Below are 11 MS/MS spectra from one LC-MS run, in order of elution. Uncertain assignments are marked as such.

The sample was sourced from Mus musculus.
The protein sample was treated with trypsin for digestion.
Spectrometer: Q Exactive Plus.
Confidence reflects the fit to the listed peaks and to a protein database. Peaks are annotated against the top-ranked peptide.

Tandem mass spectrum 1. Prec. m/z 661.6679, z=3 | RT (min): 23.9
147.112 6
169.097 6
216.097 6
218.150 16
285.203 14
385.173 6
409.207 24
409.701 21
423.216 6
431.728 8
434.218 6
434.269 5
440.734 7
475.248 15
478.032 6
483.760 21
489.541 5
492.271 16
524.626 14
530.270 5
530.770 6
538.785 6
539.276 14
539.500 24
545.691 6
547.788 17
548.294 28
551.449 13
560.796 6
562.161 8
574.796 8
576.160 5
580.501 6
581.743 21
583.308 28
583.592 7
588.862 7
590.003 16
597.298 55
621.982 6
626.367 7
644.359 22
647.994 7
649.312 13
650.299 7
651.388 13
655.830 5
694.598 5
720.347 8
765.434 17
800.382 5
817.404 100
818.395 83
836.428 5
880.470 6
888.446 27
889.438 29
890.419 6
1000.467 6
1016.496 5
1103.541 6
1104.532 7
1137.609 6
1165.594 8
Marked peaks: y(1) +K (147.112), y(2) +A (218.150), y(4) +SE (434.218), y(6) +TN(+0.98) (650.299), y(8) +PA (818.395), y(8)²⁺ (409.701), y(9) +A (889.438), y(11) +SQ (1104.532), b(2) +RK (285.203), b(6) (651.388), b(7) +N (765.434), b(9)²⁺ +NS (483.760), b(10)²⁺ +Q (547.788), b(11) +A (1165.594), b(11)²⁺ (583.308), y(8)-H2O (800.382), y(10)-NH3 (1000.467), b(8)-NH3²⁺ (431.728), b(9)-NH3²⁺ (475.248), b(10)-H2O²⁺ (538.785), b(10)-NH3²⁺ (539.276), b(11)-NH3²⁺ (574.796), a(11) (1137.609), int(PATN(+0.98)) (385.173)
Match: RKPPTANNSQAPATN(+0.98)SEAK (0.70); RKPPTANN(+0.98)SQAPATNSEAK (0.10); RKPPTANNSQAPATNSEAK as its M+1 isotope (0.05)
Protein match: Serine/threonine-protein kinase tousled-like 1 (Tlk1, Q8C0V0)
Taxon: Mus musculus

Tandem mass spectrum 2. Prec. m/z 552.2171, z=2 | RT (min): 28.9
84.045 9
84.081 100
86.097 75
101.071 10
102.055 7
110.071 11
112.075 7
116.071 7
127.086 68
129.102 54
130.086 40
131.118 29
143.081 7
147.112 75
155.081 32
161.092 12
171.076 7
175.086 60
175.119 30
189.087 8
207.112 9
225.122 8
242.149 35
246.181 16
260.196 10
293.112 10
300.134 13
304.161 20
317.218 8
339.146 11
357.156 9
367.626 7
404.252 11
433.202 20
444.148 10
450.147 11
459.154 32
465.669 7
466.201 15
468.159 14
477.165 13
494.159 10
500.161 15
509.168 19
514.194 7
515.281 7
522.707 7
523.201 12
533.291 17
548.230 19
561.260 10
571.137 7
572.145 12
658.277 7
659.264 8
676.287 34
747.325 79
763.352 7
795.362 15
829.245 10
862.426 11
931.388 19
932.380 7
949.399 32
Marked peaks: y(1) +K (147.112), y(2) +V (246.181), y(3) +A (317.218), y(4) +S (404.252), y(5) +E (533.291), b(2) +LQ (242.149), b(4) +E(+52.91)M(+15.99) (571.137), y(1)-H2O (129.102), y(1)-NH3 (130.086), y(5)-H2O (515.281), b(2)-NH3 (225.122), immonium E-H2O (84.045), immonium K-NH3 (84.081), immonium L/I (86.097), immonium Q (101.071), immonium E (102.055)
Match: LQEM(+15.99)ESAVK and an iron(III) ion in place of three protons (+52.911 Da), position not fixed by the fragments (0.90)
Protein match: Myosin-9 (Myh9, Q8VDD5)
Taxon: Mus musculus

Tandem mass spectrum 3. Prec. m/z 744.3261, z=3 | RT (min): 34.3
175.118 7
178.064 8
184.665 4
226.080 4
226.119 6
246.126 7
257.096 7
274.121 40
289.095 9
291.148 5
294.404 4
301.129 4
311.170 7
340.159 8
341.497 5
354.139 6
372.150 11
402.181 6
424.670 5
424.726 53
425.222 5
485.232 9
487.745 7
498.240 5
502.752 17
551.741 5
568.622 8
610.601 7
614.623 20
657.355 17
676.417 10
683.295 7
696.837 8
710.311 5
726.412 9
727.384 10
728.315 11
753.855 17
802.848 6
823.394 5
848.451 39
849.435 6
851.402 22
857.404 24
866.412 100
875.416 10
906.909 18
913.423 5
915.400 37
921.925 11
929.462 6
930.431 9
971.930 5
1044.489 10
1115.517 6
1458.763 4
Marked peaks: y(1) +R (175.118), y(4) +EHG (498.240), y(7) +PPR (848.451), y(7)²⁺ (424.726), y(9)²⁺ +SS(+79.97) (551.741), y(12)²⁺ +TTD (710.311), y(14)²⁺ +NA (802.848), y(16)²⁺ +PQ (915.400), y(16)³⁺ (610.601), b(2) +LC(+57.02) (274.121), b(3) +Q (402.181), b(8) (913.423), y(9)-H3PO4²⁺ (502.752), y(13)-H3PO4²⁺ (696.837), y(14)-H3PO4²⁺ (753.855), y(16)-H3PO4²⁺ (866.412), y(17)-H3PO4²⁺ (930.431), a(2) (246.126), int(QP) (226.119), int(C(+57.02)Q) (289.095), int(PQN) (340.159)
Match: LC(+57.02)QPQNATTDSS(+79.97)PPREHGR (0.85); LC(+57.02)QPQNATTDS(+79.97)SPPREHGR (0.10)
Mods: carbamidomethylation on C2 and phosphorylation on S12
Chemical formula: C86H140N31O35PS
Precursor error: -1.0 ppm
Protein match: RNA polymerase II elongation factor ELL (Ell, O08856)
Taxon: Mus musculus

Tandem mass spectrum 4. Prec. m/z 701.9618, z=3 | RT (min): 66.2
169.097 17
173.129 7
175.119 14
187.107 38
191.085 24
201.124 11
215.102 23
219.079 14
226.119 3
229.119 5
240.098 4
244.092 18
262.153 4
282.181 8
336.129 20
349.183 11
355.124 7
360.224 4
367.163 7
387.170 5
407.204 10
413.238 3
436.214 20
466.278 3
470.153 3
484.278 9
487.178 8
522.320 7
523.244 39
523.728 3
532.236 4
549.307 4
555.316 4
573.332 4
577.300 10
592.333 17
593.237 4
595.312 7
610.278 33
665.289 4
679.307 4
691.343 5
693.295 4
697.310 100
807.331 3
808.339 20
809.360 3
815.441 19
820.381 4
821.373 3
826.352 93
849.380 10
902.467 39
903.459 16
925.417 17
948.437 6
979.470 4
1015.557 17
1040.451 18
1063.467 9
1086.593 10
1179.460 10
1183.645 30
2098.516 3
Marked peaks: y(1) +R (175.119), y(2) +S (262.153), y(3) +S (349.183), y(4) +S (436.214), y(5) +S (523.244), y(6) +S (610.278), y(7) +S (697.310), y(8) +E (826.352), y(9) +V (925.417), y(10) +D (1040.451), b(2) +DV (215.102), b(6) (693.295), b(7) +N (807.331), b(10) +EQD (1179.460), y(7)-H2O (679.307), y(8)-H2O (808.339), b(6)-H3PO4 (595.312), a(2) (187.107), a(6) (665.289), int(VT-CO) (173.129), int(VT) (201.124), int(VE) (229.119), int(NE) (244.092), int(NEQD) (487.178)
Match: DVTS(+79.97)PINEQDVESSSSSSR (0.85); DVT(+79.97)SPINEQDVESSSSSSR (0.10)
Mods: phosphorylation on S4
Chemical formula: C79H131N24O41P
Precursor error: -0.3 ppm
Protein match: Ankyrin repeat and SAM domain-containing protein 3 (Anks3, Q9CZK6)
Taxon: Mus musculus

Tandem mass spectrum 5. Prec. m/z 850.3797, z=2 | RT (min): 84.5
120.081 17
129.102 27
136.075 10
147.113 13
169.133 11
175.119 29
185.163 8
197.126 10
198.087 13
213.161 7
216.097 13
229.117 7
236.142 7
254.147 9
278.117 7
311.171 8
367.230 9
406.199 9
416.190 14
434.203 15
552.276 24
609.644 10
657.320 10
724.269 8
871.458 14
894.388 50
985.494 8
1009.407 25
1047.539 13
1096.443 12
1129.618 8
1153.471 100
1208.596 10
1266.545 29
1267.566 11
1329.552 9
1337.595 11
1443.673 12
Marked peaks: y(1) +R (175.119), y(7) (894.388), y(8) +D (1009.407), y(9) +S (1096.443), y(10) +G (1153.471), y(11) +I (1266.545), y(12) +A (1337.595), b(3) +GSA (216.097), b(5) +FA (434.203), b(3)-H2O (198.087), b(5)-H2O (416.190), immonium F (120.081)
Match: GSAFAIGSDGLC(+71.04)C(+57.02)QSR (0.70)

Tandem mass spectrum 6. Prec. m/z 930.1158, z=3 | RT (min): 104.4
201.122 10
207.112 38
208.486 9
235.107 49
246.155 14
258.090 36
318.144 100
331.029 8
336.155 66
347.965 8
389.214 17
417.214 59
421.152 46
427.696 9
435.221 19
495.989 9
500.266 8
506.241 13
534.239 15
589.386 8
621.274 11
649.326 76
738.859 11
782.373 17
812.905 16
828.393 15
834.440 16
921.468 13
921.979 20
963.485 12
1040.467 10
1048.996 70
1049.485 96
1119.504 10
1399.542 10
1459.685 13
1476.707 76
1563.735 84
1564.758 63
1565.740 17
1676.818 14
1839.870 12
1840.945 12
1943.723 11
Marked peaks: y(3) +NQK (389.214), y(5) +PY (649.326), y(7) +GK (834.440), y(8) +E (963.485), y(12) (1476.707), y(12)²⁺ (738.859), y(13) +S (1563.735), y(13)²⁺ (782.373), y(14) +I (1676.818), y(15) +Y (1839.870), y(17)²⁺ +PC(+57.02) (1048.996), b(2) +AY (235.107), b(3) +T (336.155), b(4) +V (435.221), y(12)-NH3 (1459.685), y(17)-NH3²⁺ (1040.467), y(19)-NH3²⁺ (1119.504), b(3)-H2O (318.144), b(4)-H2O (417.214), a(2) (207.112), int(TV) (201.122), int(PC(+57.02)) (258.090), int(PC(+57.02)Y) (421.152), int(PC(+57.02)YI) (534.239)
Match: AYTVVGTPC(+57.02)YISPE(+14.02)LC(+57.02)EGKPYNQK (0.80); AYTVVGTPC(+57.02)YISPELC(+57.02)E(+14.02)GKPYNQK (0.05)
Protein match: Serine/threonine-protein kinase Nek8 (Nek8, Q91ZR4)
Taxon: Mus musculus

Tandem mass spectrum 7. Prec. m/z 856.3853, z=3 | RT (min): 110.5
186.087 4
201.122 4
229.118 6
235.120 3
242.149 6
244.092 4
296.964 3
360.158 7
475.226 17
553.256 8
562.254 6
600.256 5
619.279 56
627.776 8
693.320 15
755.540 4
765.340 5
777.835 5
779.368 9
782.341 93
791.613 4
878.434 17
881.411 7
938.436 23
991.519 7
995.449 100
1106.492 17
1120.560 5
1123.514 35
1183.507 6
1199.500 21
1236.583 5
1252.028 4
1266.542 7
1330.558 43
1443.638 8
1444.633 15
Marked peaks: y(5) (475.226), y(6) +S (562.254), y(7) +G (619.279), y(8) +Y (782.341), y(9) +V (881.411), y(10) +G (938.436), y(11) +G (995.449), y(12) +Q (1123.514), y(13) +I (1236.583), b(2) +LD (229.118), b(3) +M (360.158), b(10) (1199.500), b(10)²⁺ (600.256), b(11) +M (1330.558), b(12) +I (1443.638), y(12)-NH3 (1106.492), y(12)-H2O²⁺ (553.256), b(11)-CH4SO (1266.542), b(13)-NH3²⁺ (777.835), a(2) (201.122), int(QG) (186.087), int(PH) (235.120), int(IQ) (242.149), int(GGE) (244.092), int(PHLETD) (693.320), b(12) 13C (1444.633)
Match: LDMM(+15.99)PHLETDMIQGGVYGSGGGER as its M+1 isotope (0.90)
Mods: oxidation on M4
Chemical formula: C106H168N30O38S3
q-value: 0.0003
Protein match: A-kinase anchor protein 8-like (Akap8l, Q9R0L7)
Taxon: Mus musculus

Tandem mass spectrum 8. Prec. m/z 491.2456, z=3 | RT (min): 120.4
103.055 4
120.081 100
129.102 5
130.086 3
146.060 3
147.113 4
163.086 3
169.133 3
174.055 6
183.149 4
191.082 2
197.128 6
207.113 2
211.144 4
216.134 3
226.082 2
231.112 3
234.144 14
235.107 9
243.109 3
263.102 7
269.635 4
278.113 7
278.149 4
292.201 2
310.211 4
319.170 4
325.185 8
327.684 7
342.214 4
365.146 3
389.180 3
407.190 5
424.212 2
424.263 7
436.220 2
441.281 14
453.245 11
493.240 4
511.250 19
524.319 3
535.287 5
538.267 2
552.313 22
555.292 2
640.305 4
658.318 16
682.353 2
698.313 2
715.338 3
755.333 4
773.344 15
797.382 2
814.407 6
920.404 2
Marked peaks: y(1) +K (147.113), y(2) +S (234.144), y(4) +SW(+3.99) (511.250), y(5) +F (658.318), y(6) +D (773.344), y(7) +F (920.404), b(2) +VP (197.128), b(3) +L (310.211), b(5) +NQ (552.313), b(7) +FD (814.407), y(1)-H2O (129.102), y(1)-NH3 (130.086), y(2)-H2O (216.134), y(3)-NH3 (407.190), y(4)-H2O (493.240), y(5)-H2O (640.305), y(6)-H2O (755.333), b(3)-H2O (292.201), b(5)-NH3 (535.287), b(6)-NH3 (682.353), b(7)-NH3 (797.382), a(2) (169.133), a(5) (524.319), int(PL-CO) (183.149), int(FS-CO) (207.113), int(PL) (211.144), int(FS) (235.107), int(NQ) (243.109), int(FD) (263.102), int(SW(+3.99)) (278.113), int(PLN) (325.185), int(SW(+3.99)S) (365.146), int(PLNQ) (453.245), int(PLNQFD) (715.338), immonium F (120.081)
Match: VPLNQFDFSW(+3.99)SK (0.90)
Mods: oxidation to kynurenine on W10
Chemical formula: C69H98N16O20
Precursor error: +0.4 ppm
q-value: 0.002
Protein match: ATP-dependent RNA helicase DDX18 (Ddx18, Q8K363)
Taxon: Mus musculus

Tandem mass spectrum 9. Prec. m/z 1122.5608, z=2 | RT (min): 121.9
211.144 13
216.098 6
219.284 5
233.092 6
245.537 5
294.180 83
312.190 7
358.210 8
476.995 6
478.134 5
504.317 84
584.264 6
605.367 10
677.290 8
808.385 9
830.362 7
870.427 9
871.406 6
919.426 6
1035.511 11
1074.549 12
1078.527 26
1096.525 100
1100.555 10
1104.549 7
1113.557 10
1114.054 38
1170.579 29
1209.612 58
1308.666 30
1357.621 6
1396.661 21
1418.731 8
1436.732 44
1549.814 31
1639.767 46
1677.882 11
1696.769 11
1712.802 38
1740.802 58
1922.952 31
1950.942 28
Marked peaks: y(2) +FK (294.180), y(4) +PI (504.317), y(5) +T (605.367), y(8) +GGE(+21.98) (870.427), y(10) +PE (1096.525), y(11) +L (1209.612), y(12) +V (1308.666), y(13) +Q (1436.732), y(14) +I (1549.814), y(15) +Q (1677.882), b(7) (808.385), b(9) +QV (1035.511), b(15) (1639.767), b(16) +T (1740.802), b(18) +PI (1950.942), y(10)-H2O (1078.527), y(13)-H2O (1418.731), b(2)-H2O (233.092), b(6)-H2O (677.290), b(8)-NH3 (919.426), a(16) (1712.802), a(18) (1922.952), p-H2O²⁺ (1113.557), p-NH3²⁺ (1114.054), int(LP) (211.144), int(TN) (216.098), int(TPI) (312.190), int(PIF) (358.210)
Match: YSTNTQIQVLPEGGETPIFK, carrying a sodium ion in place of a proton (+21.982 Da) at an undetermined site (0.90)
Protein match: Scinderin (Scin, Q60604)
Taxon: Mus musculus

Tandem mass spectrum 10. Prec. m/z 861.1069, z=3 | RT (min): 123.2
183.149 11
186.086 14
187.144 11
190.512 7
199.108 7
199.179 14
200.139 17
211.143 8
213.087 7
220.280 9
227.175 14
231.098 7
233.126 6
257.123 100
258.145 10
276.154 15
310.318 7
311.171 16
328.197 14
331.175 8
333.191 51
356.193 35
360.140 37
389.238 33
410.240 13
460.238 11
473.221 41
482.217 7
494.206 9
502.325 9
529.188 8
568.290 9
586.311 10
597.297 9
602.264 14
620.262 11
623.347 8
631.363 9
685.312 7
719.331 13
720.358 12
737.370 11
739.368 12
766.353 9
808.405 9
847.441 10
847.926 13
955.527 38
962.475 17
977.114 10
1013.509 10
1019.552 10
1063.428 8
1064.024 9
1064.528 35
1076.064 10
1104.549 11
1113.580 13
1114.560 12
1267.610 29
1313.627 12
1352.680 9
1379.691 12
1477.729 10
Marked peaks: y(2) +WK (333.191), y(8) (955.527), y(17)²⁺ (847.926), y(19)²⁺ +IW(+31.99) (1013.509), y(20)²⁺ +T (1064.024), y(21)²⁺ +V (1113.580), b(3) +AGQ (257.123), b(4) +V (356.193), y(21)-H2O²⁺ (1104.549), a(4) (328.197), int(GAG) (186.086)
Match: AGQVVTIW(+31.99)ASGAGATHSPPTDLVWK (0.40)

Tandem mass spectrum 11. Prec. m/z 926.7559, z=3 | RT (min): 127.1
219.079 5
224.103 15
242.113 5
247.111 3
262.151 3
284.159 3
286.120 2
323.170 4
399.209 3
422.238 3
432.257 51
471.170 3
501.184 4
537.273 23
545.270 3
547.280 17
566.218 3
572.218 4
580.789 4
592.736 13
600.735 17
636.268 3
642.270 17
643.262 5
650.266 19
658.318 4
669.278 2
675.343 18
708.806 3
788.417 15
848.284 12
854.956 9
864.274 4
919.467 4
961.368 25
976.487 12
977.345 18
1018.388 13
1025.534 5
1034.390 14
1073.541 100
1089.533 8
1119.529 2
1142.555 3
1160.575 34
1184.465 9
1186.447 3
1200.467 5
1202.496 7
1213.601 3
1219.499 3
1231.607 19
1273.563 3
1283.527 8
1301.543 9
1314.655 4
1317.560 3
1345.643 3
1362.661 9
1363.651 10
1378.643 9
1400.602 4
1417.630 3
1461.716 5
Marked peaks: y(2) +SR (262.151), y(4) +GL (432.257), y(5) +N(+0.98) (547.280), y(6) +Q (675.343), y(7) +I (788.417), y(8) +M (919.467), y(9) +G (976.487), y(10) +P (1073.541), y(10)²⁺ (537.273), y(11) +S (1160.575), y(11)²⁺ (580.789), y(12) +A (1231.607), y(13) +M(+15.99) (1378.643), b(2) +SM (219.079), b(4) +DH (471.170), b(7) +FDD (848.284), b(8) +I (961.368), b(9) +G (1018.388), b(12) +PSV (1301.543), b(13) +V (1400.602), y(6)-NH3 (658.318), y(11)-H2O (1142.555), y(12)-H2O (1213.601), b(11)-H2O (1184.465), b(11)-H2O²⁺ (592.736), b(12)-H2O (1283.527), b(12)-H2O²⁺ (642.270), int(GPS-H2O) (224.103), int(GPS) (242.113), int(VM(+15.99)) (247.111), int(PSV) (284.159), int(PGM) (286.120)
Match: SMDHFDDIGPSVVM(+15.99)ASPGMIQN(+0.98)GLSR (0.98)
Mods: oxidation on M14 and deamidation on N22
Chemical formula: C116H184N32O41S3
Precursor error: -0.0 ppm
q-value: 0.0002
Protein match: Cleavage and polyadenylation specificity factor subunit 3 (Cpsf3, Q9QXK7)
Taxon: Mus musculus